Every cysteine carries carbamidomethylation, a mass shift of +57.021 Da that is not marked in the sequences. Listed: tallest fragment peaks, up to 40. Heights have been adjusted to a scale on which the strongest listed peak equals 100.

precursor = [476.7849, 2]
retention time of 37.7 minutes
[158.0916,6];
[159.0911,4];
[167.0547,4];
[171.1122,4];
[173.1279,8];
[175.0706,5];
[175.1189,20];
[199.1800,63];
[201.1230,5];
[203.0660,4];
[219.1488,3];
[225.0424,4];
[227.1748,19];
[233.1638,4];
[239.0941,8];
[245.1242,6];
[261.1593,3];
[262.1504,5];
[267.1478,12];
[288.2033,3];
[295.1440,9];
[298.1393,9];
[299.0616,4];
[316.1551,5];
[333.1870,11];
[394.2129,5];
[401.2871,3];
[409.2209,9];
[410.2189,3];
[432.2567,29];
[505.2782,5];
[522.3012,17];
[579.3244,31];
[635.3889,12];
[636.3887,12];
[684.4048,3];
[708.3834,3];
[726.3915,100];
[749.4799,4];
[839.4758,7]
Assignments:
  158.0916 y1-NH3
  171.1122 int. VA
  175.1189 y1
  199.1800 a2
  227.1748 b2
  233.1638 int. IF-CO
  245.1242 y2-NH3
  261.1593 int. IF
  262.1504 y2
  267.1478 int. FF-CO
  295.1440 int. FF
  333.1870 y3
  394.2129 int. FFV
  432.2567 y4
  579.3244 y5
  708.3834 y6-H2O
  726.3915 y6
  839.4758 y7
Potential peptides:
1) LIFFVASR (0.99)
PTMs: none | Calculated monoisotopic mass: 951.5542 Da | Precursor error: +1.1 ppm | Bonds covered: 7 of 7 | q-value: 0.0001 | Order not shown by the fragments: none

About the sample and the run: The biological source of the sample is Nicotiana benthamiana. Sample conditions: material: leaf; treatment: biotin labelling; time: 2 h; extract: streptavidin enrichment of biotinylated proteins. For digestion, trypsin was used. Acquired on Q Exactive with HCD.